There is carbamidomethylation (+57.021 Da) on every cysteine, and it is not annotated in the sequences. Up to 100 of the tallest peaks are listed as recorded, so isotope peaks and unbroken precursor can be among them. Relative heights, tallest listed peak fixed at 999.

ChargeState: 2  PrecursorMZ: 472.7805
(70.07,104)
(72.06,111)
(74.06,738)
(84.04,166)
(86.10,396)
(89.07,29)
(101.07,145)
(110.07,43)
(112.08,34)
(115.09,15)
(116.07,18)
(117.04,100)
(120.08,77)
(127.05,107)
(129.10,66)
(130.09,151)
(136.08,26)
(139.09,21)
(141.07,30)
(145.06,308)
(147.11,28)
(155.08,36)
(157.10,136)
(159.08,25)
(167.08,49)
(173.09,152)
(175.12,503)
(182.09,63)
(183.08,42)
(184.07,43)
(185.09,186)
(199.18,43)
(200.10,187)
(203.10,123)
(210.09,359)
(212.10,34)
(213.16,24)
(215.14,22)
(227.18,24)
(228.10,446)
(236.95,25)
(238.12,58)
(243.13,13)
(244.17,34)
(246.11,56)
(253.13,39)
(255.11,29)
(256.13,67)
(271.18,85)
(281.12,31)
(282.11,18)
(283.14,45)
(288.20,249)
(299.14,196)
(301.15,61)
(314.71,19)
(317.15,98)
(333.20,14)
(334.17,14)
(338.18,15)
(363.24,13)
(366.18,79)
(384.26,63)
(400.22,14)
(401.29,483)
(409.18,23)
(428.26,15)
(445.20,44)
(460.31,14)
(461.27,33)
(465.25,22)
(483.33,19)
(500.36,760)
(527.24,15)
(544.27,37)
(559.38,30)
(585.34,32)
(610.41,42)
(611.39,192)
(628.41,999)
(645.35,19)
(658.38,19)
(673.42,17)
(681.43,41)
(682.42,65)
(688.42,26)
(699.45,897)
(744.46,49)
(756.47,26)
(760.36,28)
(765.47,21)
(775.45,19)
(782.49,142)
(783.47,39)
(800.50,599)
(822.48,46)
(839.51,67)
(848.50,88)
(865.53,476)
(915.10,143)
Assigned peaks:
Imm-T	74.06
Imm-Q-NH3	84.04
Imm-L/I	86.10
Imm-Q	101.07
b1	145.06
int(TA-H2O)	155.08
int(TA)	173.09
y1	175.12
int(LI-CO)	199.18
int(AQ)	200.10
int(VL)	213.16
int(LI)	227.18
b2-H2O	228.10
b2	246.11
y2-NH3	271.18
int(TAQ-H2O)	283.14
y2	288.20
b3-H2O	299.14
int(TAQ)	301.15
y5++	314.71
b3	317.15
y3-NH3	384.26
int(TAQV)	400.22
y3	401.29
b4	445.20
y4-NH3	483.33
y4	500.36
b5-NH3	527.24
b5	544.27
y5-NH3	611.39
y5	628.41
y6-NH3	682.42
y6	699.45
y7-H2O	782.49
y7-NH3	783.47
y7	800.50
Leading candidate: [+43.0058]-TTAQVLIR
Confidence: 90%
Chemical formula: C40H73N13O13
Precursor error: +1.4 ppm
Intensity explained: 69%
Bond coverage: 7 of 7
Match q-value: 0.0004
Observed mass: 943.546 Da

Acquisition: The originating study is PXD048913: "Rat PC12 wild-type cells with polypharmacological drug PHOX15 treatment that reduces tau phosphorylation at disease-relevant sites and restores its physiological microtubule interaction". The sample is from Rattus norvegicus. Proteolysis was carried out with trypsin. Mass spectrometer: Q Exactive.